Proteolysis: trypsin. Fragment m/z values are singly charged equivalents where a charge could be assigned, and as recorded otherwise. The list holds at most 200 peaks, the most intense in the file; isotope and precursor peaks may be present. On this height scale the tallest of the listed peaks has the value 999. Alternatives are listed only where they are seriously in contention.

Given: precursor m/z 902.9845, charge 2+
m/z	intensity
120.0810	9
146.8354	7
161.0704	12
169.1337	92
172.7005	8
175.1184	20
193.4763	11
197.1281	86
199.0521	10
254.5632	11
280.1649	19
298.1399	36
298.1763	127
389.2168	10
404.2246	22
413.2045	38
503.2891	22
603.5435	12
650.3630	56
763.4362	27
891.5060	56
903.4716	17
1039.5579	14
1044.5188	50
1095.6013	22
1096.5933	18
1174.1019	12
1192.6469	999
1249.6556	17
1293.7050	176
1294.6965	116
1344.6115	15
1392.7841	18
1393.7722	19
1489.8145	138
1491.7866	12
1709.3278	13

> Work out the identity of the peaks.
y1 at 175.1184, y3 at 404.2246, y4 at 503.2891, y5 at 650.3630, y6 at 763.4362, y7 at 891.5060, y9 at 1095.6013, y10 at 1192.6469, y11 at 1293.7050, y12 at 1392.7841, y13 at 1489.8145, b4 at 413.2045, b3-H2O at 298.1399, internal-PV-CO at 169.1337, internal-PV at 197.1281, internal-SLP-H2O at 280.1649, internal-SLP at 298.1763, internal-FQL at 389.2168, F immonium at 120.0810

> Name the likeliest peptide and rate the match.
{"DSLPVTPGFQLFVTQR": "99%"}

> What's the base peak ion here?
Assignment for m/z 1192.6469: y10, i.e. the last 10 residues (PGFQLFVTQR), charge 1+.

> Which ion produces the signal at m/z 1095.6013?
Assignment for m/z 1095.6013: y9, i.e. the last 9 residues (GFQLFVTQR), charge 1+.